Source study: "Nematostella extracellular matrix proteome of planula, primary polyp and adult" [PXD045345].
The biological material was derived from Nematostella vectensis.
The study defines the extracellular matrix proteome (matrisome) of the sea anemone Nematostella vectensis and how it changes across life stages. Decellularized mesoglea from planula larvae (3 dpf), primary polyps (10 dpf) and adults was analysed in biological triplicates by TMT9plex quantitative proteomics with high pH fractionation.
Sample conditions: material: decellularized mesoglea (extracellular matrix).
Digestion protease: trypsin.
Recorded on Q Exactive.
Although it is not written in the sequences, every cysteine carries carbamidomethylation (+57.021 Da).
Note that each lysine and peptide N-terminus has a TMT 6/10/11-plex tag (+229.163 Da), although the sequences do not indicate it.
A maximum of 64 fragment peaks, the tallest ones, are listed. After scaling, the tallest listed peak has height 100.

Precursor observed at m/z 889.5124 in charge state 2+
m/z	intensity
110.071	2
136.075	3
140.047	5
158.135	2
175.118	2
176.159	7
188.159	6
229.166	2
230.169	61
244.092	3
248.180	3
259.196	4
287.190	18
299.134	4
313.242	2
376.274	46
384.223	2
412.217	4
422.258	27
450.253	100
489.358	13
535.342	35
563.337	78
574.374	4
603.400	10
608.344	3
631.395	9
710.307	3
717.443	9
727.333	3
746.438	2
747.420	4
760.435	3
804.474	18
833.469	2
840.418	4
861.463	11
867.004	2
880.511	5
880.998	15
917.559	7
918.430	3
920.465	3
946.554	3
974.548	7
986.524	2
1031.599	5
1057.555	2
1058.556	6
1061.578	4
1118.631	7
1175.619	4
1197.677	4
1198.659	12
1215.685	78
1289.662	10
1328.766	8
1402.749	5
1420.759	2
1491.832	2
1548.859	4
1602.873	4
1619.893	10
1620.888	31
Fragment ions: Imm-Y at 136.075, tag ion at 230.169, a1+ at 259.196, b1+ at 287.190, int. PSN at 299.134, y1+ at 376.274, int. IPSN at 412.217, a2+ at 422.258, b2+ at 450.253, y2+ at 489.358, a3+ at 535.342, b3+ at 563.337, y3+ at 603.400, y9++ at 608.344, y4+ at 717.443, b5+ at 747.420, y5+ at 804.474, a6+ at 833.469, b6+ at 861.463, precursor-H2O++ at 880.511, precursor-NH3++ at 880.998, y6+ at 917.559, a7+ at 946.554, b7+ at 974.548, y7+ at 1031.599, b8+ at 1061.578, y8+ at 1118.631, b9+ at 1175.619, y9-H2O+ at 1197.677, y9-NH3+ at 1198.659, y9+ at 1215.685, b10+ at 1289.662, y10+ at 1328.766, b11+ at 1402.749, y11+ at 1491.832
Assignment: GYIPSNLSNNIK
Est. probability: 99%
Mods: only the fixed ones
Formula: C74[13C]8H134N18[15N]2O23
Mass error: -2.1 ppm
Intensity explained: 82%
Protein match: Glucuronosyltransferase (NEMVEDRAFT_v1g111143, A7SAP9)
Residues: 197-208
Species: Nematostella vectensis
Measured neutral mass: 1777.010 Da